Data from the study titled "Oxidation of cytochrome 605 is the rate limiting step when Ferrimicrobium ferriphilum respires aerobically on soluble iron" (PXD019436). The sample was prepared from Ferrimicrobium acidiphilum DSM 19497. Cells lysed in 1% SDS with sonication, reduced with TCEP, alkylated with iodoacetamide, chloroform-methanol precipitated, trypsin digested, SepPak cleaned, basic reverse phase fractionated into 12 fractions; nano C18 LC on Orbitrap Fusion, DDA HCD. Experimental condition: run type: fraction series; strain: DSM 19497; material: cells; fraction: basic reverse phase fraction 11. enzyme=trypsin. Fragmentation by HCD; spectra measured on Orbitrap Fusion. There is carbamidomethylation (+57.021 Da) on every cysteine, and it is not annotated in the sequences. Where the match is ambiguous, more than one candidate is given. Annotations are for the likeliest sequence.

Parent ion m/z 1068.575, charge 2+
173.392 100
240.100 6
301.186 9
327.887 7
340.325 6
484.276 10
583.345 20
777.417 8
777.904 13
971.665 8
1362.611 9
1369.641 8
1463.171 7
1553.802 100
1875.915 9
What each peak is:
- y3 +PGK, 301.186
- y15, 1553.802
- b4, 484.276
- b5 +V, 583.345
Top candidate: LLEQVPGMTTAFFSILSPGK
Reliability: possible, 60%
Other candidates: none close
Neutral mass: 2135.135 Da